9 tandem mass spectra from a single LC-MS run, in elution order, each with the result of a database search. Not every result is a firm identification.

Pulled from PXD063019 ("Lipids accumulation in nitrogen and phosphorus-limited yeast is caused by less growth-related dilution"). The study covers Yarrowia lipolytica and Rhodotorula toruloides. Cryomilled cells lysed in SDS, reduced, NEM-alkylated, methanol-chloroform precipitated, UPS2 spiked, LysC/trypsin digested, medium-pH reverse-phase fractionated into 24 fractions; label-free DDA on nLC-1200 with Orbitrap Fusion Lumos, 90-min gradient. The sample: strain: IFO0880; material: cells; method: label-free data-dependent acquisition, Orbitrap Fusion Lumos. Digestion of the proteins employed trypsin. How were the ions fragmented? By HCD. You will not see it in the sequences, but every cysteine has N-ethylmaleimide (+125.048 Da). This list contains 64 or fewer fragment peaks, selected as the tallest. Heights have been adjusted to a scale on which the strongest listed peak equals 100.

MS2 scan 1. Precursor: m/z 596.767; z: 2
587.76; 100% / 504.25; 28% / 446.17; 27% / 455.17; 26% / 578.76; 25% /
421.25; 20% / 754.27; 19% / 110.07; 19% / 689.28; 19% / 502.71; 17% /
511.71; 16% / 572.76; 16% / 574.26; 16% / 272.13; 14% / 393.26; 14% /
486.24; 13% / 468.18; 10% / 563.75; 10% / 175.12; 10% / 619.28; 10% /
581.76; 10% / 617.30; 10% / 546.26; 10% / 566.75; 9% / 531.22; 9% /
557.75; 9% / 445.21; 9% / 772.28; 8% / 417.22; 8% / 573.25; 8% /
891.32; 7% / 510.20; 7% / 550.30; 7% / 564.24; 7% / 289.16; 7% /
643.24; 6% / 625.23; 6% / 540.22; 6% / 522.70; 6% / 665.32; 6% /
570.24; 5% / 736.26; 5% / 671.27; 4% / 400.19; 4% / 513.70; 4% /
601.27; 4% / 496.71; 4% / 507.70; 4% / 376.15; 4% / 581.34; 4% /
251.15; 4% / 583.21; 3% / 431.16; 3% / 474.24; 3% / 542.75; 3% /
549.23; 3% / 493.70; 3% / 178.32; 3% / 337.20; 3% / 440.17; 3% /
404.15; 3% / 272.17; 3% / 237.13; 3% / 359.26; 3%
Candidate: LGIHEDSQNR plus an aluminium ion in place of three protons (+23.958 Da), site not determined
Posterior probability: 90%
Alternatives: none in contention
Observed mass: 1191.519 Da
Assigned peaks:
587.76 precursor-18^2
504.25 y4
446.17 y7-18^2
455.17 y7^2
421.25 b4
754.27 y6-18
110.07 Imm-H
689.28 b6
502.71 y8-18^2
511.71 y8^2
574.26 b5
272.13 y2-17
393.26 a4
486.24 y4-18
175.12 y1
619.28 y5
546.26 a5
531.22 y9-18^2
772.28 y6
417.22 y3
891.32 y7-18
289.16 y2
540.22 y9^2
671.27 b6-18
400.19 y3-17
601.27 y5-18
251.15 IH internal
404.15 IHE[+23.9581] internal

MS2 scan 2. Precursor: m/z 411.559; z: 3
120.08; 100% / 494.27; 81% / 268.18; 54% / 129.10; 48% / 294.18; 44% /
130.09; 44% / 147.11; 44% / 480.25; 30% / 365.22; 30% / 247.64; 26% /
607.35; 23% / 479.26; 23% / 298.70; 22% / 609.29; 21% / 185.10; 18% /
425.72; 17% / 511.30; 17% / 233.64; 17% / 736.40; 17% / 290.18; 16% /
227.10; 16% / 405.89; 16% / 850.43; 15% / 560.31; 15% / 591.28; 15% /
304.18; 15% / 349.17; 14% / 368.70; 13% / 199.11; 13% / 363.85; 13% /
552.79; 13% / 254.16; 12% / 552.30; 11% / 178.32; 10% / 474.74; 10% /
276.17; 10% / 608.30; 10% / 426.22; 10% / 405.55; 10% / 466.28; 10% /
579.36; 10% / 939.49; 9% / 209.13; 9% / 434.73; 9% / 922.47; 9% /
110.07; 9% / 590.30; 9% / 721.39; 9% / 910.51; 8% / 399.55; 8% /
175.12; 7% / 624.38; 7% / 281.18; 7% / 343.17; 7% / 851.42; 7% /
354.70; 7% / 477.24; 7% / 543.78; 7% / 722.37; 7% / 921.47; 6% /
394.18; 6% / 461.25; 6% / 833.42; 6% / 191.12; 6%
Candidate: KRPELEN[+0.9840]AFK
Posterior probability: 98%
Alternatives: none in contention
Calculated monoisotopic mass: 1231.6561 Da
Matched intensity: 74%
Bonds covered: 9 of 9
Observed mass: 1231.655 Da
Assigned peaks:
120.08 Imm-F
494.27 b4-17
268.18 b2-17
129.10 y1-18
294.18 y2
130.09 y1-17
147.11 y1
480.25 y4
365.22 y3
247.64 b4-17^2
607.35 b5-17
609.29 y5
425.72 b7-18^2
511.30 b4
736.40 b6-17
227.10 PE internal
405.89 precursor-17^3
850.43 b7-18
591.28 y5-18
304.18 b5-17^2
368.70 b6-17^2
199.11 PE-28 internal
552.79 y9^2
254.16 RP internal
474.74 y8^2
276.17 y2-18
426.22 y7^2
405.55 precursor-18^3
939.49 b8
434.73 b7^2
922.47 b8-17
624.38 b5
851.42 y7
543.78 b9^2
722.37 y6
921.47 b8-18
461.25 b8-18^2
833.42 y7-18

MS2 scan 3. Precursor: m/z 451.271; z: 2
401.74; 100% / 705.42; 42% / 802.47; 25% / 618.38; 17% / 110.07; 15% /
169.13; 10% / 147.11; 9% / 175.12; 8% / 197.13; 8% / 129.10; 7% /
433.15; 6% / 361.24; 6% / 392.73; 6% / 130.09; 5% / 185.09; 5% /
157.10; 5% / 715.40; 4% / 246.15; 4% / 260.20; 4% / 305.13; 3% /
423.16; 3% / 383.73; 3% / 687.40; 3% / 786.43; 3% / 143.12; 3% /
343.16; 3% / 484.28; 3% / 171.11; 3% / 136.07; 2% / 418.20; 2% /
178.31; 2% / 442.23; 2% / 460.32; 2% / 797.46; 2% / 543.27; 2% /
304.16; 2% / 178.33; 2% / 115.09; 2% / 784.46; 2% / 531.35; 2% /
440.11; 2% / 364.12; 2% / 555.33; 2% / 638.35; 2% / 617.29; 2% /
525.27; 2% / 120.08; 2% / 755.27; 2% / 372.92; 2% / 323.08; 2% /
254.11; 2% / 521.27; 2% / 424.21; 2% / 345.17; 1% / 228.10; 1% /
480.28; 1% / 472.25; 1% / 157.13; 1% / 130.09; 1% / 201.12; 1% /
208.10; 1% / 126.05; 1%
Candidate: VPSSAVTLK
Posterior probability: 99%
Alternatives: none in contention
Calculated monoisotopic mass: 900.5280 Da
Matched intensity: 73%
Bonds covered: 8 of 8
Observed mass: 900.527 Da
Assigned peaks:
401.74 y8^2
705.42 y7
802.47 y8
618.38 y6
169.13 a2
147.11 y1
197.13 b2
129.10 y1-18
361.24 y3
392.73 y8-18^2
130.09 y1-17
185.09 PS internal
157.10 PS-28 internal
260.20 y2
687.40 y7-18
143.12 AV-28 internal
343.16 PSSA internal
171.11 AV internal
442.23 b5
460.32 y4
543.27 PSSAVT internal
784.46 y8-18
531.35 y5
424.21 b5-18
345.17 SSAV internal

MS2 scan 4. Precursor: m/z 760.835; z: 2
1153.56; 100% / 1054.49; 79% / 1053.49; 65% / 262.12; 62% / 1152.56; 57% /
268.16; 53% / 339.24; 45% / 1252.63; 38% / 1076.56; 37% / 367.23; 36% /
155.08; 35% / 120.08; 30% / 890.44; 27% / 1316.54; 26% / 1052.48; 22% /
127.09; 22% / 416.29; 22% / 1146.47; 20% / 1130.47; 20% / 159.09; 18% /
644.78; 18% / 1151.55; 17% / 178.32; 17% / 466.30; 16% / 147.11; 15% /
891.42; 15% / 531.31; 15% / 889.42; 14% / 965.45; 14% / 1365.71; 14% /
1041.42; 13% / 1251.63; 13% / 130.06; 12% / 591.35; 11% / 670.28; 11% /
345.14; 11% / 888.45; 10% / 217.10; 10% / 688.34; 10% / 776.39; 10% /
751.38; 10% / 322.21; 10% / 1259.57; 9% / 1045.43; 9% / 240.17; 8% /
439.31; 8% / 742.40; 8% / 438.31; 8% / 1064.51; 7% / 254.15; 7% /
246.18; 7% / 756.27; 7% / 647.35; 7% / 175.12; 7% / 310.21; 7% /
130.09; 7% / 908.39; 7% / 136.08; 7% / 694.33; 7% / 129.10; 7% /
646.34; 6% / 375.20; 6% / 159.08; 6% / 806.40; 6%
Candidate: FNITEDGHSEWVS
Posterior probability: 75%
Alternatives: none in contention
Observed mass: 1519.655 Da
Assigned peaks:
262.12 b2
120.08 Imm-F
1316.54 b11
1146.47 y10
1130.47 b10
159.09 Imm-W
1259.57 y11
1045.43 y9
375.20 b3

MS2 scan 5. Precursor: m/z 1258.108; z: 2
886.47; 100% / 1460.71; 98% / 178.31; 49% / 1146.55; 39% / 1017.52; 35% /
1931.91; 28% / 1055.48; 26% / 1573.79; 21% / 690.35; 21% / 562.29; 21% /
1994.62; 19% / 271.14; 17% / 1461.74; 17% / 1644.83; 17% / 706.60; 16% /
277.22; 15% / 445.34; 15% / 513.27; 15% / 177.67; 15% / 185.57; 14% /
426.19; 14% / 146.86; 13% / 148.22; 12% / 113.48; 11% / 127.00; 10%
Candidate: AGAIAEAN[+0.9840]GDAIGGTVEMPVQGTSAAR
Posterior probability: 90%
Alternatives: none in contention
Calculated monoisotopic mass: 2514.2020 Da
Matched intensity: 60%
Bonds covered: 10 of 26
Observed mass: 2514.201 Da
Assigned peaks:
886.47 y9
1460.71 y15
1146.55 y11
1017.52 y10
1931.91 y20
1573.79 y16
690.35 y7
562.29 y6
1644.83 y17
513.27 b6

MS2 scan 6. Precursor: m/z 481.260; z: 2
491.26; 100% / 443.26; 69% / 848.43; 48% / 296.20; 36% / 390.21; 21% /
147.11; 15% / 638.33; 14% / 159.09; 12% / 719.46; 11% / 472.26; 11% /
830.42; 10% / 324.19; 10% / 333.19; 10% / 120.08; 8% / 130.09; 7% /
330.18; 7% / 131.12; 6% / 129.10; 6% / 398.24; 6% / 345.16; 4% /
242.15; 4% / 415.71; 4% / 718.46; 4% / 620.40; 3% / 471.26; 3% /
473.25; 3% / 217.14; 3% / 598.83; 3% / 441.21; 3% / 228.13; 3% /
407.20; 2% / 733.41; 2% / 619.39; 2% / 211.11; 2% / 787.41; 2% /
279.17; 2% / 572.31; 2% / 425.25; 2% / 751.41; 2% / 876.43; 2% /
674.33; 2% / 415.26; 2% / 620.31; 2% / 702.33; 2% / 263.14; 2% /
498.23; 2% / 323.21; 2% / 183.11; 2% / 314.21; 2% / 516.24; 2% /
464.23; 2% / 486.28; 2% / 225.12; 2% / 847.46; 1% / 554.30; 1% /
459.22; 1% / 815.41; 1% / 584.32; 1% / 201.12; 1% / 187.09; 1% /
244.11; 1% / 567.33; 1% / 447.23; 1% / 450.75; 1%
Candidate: LN[-17.0265]LFTGWK
Posterior probability: 75%
Alternatives: none in contention
Observed mass: 960.505 Da
Assigned peaks:
491.26 y4
443.26 a4
848.43 y7
296.20 a3
390.21 y3
147.11 y1
638.33 y5
159.09 Imm-W
472.26 precursor-18^2
830.42 y7-18
324.19 b3
333.19 y2
120.08 Imm-F
130.09 y1-17
129.10 y1-18
345.16 TGW internal
415.71 y7-18^2
471.26 b4
473.25 y4-18
733.41 y6-18
211.11 b2
787.41 a7
572.31 b5
751.41 y6
620.31 y5-18
183.11 a2
554.30 b5-18
459.22 N[-17.0265]LFT internal
815.41 b7
244.11 GW internal

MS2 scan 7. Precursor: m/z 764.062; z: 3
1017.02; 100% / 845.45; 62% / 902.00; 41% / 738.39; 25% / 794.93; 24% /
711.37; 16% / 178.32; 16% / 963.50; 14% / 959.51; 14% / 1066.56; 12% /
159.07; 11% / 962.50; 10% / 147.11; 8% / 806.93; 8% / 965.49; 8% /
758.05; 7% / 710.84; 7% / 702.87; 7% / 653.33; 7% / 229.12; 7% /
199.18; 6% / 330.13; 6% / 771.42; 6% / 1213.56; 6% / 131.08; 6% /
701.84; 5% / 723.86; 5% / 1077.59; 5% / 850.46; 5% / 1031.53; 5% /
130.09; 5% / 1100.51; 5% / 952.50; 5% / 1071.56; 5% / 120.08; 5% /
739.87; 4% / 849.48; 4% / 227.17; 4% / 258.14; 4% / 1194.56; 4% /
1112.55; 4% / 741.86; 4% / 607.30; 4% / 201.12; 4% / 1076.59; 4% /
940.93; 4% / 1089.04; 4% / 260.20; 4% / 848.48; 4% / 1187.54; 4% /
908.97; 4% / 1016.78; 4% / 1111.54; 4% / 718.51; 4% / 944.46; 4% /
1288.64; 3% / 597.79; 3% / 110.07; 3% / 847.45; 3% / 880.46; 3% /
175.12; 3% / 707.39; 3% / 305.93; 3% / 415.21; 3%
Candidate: SAVN[+0.9840]DITIAVPVWYTEAQRR
Posterior probability: 90%
Alternatives: none in contention
Calculated monoisotopic mass: 2289.1753 Da
Matched intensity: 61%
Bonds covered: 10 of 19
Observed mass: 2289.164 Da
Assigned peaks:
1017.02 y17^2
845.45 y14^2
902.00 y15^2
738.39 y12^2
794.93 y13^2
711.37 y18^3
959.51 y16^2
1066.56 y18^2
159.07 b2
758.05 precursor-18^3
702.87 y11^2
653.33 y10^2
229.12 DI internal
330.13 VN[+0.9840]D internal
131.08 a2
258.14 b3
201.12 DI-28 internal
1288.64 y10-17
175.12 y1

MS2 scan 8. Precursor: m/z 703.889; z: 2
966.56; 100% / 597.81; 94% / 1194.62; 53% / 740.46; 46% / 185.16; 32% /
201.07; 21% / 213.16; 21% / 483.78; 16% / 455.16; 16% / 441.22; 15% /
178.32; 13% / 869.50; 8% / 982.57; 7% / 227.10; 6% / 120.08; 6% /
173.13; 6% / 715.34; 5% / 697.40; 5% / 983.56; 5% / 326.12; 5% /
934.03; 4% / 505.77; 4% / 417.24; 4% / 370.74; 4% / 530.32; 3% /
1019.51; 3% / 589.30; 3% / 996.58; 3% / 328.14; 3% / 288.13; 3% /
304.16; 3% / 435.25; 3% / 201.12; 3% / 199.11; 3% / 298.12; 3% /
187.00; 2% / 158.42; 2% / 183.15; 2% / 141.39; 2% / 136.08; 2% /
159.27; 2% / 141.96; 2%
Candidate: LVCPEPILLER
Posterior probability: 99%
Alternatives: none in contention
Calculated monoisotopic mass: 1405.7639 Da
Matched intensity: 81%
Bonds covered: 7 of 10
Observed mass: 1405.763 Da
Peptide ends: one end was not made by the enzyme
Assigned peaks:
966.56 y8
597.81 y9^2
1194.62 y9
740.46 y6
185.16 a2
213.16 b2
483.78 y8^2
455.16 CPE internal
441.22 b3
869.50 y7
227.10 PE internal
326.12 CP internal
417.24 y3
370.74 y6^2
530.32 y4
589.30 y9-17^2
304.16 y2
435.25 y7^2
199.11 PE-28 internal
298.12 CP-28 internal

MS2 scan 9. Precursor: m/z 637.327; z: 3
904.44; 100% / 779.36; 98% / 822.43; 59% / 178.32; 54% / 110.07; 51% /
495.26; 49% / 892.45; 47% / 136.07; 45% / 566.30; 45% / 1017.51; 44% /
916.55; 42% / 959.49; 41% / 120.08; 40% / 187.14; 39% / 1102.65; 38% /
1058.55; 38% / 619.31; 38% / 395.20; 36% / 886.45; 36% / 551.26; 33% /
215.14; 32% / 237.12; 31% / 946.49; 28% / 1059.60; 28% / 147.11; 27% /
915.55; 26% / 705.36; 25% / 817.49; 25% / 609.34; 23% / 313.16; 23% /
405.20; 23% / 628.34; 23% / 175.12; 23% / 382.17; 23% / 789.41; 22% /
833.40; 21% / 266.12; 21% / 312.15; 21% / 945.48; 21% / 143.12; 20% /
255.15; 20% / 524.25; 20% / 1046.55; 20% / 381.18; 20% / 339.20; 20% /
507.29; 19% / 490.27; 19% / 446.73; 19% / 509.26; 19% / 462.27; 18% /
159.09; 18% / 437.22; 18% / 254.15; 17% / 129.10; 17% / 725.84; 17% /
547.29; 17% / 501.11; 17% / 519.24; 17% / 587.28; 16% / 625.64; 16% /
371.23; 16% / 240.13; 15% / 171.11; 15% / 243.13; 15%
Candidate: HQADVLDILDEIDREK as its M+1 isotope
Posterior probability: 99%
Alternatives: none in contention
Calculated monoisotopic mass: 1907.9589 Da
Matched intensity: 34%
Bonds covered: 8 of 15
Observed mass: 1908.959 Da (M+1 peak)
Assigned peaks:
904.44 y7
779.36 b7
822.43 y14^2
110.07 Imm-H
892.45 b8
1017.51 y8
395.20 y6^2
886.45 y15^2
551.26 b5
147.11 y1
789.41 y6
266.12 b2
381.18 b7-18^2
446.73 b8^2
509.26 y8^2
129.10 y1-18